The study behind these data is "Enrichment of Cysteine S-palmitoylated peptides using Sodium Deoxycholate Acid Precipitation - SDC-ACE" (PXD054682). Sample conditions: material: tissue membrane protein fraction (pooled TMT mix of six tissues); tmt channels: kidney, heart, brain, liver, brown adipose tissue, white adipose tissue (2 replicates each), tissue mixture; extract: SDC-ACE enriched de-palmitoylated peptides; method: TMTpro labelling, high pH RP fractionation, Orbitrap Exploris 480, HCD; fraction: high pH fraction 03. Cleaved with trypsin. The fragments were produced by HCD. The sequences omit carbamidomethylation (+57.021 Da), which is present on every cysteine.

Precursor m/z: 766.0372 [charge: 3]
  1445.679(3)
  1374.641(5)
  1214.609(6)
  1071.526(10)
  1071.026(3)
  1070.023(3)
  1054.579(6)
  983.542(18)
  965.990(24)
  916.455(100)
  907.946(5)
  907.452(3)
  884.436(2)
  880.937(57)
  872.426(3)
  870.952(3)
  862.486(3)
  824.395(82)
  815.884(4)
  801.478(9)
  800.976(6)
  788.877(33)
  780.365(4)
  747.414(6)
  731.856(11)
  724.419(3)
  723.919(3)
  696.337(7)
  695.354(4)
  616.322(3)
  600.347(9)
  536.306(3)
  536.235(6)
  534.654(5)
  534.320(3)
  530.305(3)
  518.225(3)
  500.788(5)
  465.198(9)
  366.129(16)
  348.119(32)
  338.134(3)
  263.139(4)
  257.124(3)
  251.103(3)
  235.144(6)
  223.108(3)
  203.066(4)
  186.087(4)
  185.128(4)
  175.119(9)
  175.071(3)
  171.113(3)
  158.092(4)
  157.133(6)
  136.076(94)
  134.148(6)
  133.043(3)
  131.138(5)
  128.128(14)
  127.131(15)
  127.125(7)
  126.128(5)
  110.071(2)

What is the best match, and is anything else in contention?
DSYVAIANACCAPRFPTLGGR, almost certain

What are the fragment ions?
m/z 175.119: y1
m/z 600.347: y6
m/z 747.414: y7
m/z 500.788: y9++
m/z 536.306: y10++
m/z 616.322: y11++
m/z 696.337: y12++
m/z 731.856: y13++
m/z 788.877: y14++
m/z 824.395: y15++
m/z 880.937: y16++
m/z 916.455: y17++
m/z 965.990: y18++
m/z 203.066: b2
m/z 366.129: b3
m/z 465.198: b4
m/z 536.235: b5
m/z 158.092: y1-NH3
m/z 983.542: y9-NH3
m/z 1054.579: y10-NH3
m/z 1214.609: y11-NH3
m/z 1374.641: y12-NH3
m/z 1445.679: y13-NH3
m/z 780.365: y14-NH3++
m/z 815.884: y15-NH3++
m/z 872.426: y16-NH3++
m/z 907.452: y17-H2O++
m/z 907.946: y17-NH3++
m/z 348.119: b3-H2O
m/z 518.225: b5-H2O
m/z 175.071: a2
m/z 338.134: a3
m/z 157.133: internal-AI-CO
m/z 171.113: internal-VA
m/z 185.128: internal-AI
m/z 186.087: internal-AN
m/z 223.108: internal-SY-CO
m/z 235.144: internal-YV-CO
m/z 251.103: internal-SY
m/z 257.124: internal-ANA
m/z 263.139: internal-YV
m/z 133.043: imm. C(cam)
m/z 136.076: imm. Y

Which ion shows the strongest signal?
m/z 916.455 is identified as y17++, representing the last 17 residues (AIANACCAPRFPTLGGR), charge 2+.